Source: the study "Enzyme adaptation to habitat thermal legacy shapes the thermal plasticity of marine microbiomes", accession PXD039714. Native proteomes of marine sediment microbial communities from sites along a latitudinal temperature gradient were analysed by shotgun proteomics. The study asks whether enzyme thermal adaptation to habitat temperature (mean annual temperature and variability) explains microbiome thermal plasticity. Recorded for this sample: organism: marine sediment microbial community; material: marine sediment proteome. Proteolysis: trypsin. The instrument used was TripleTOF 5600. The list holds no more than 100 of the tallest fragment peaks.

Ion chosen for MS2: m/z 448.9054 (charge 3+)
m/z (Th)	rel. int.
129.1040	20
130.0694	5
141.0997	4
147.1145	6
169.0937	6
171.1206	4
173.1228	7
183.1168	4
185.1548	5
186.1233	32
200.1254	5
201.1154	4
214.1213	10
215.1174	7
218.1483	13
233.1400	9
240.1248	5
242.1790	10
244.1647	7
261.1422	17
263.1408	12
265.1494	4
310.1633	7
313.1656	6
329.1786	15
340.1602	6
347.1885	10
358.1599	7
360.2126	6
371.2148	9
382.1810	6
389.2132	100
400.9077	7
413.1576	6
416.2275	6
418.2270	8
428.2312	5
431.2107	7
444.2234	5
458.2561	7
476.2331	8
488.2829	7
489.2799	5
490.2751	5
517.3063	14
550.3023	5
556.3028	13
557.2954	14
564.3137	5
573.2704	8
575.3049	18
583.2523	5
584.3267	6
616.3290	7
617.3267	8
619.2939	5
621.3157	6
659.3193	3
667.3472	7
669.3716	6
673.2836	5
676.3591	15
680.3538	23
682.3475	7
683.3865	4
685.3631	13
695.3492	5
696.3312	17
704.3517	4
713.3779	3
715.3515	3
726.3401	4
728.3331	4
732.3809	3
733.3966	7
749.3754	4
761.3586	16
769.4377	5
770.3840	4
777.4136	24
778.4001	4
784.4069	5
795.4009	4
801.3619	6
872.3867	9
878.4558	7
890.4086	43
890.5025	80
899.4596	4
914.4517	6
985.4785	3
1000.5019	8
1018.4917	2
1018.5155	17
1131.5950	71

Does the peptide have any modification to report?
No.

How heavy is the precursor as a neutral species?
With 1.00728 as the proton mass, (m/z − 1.00728) × 3 = 1343.694 Da.

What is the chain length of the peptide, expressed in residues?
12 residues long.

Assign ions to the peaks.
ion	m/z
y1	147.1145
y2	218.1483
y3	347.1885
y5	575.3049
y6	704.3517
y7	761.3586
y8	890.4086
y9	1018.5155
y10	1131.5950
b2	214.1213
b8	899.4596
y1-H2O	129.1040
y3-H2O	329.1786
y4-NH3++	215.1174
y5-H2O	557.2954
y8-H2O	872.3867
y9-H2O	1000.5019
a2	186.1233
int EEV	358.1599

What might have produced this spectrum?
NVLKEGEEVEAK [0.99]

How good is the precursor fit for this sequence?
Theory gives m/z 448.9050; the error is then +0.8 ppm.

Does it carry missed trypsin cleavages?
After K4; 1 in total.

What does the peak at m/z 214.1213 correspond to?
The signal at m/z 214.1213 is annotated b2: the first 2 residues (NV), charge 1+.

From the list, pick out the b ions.
b2 and b8.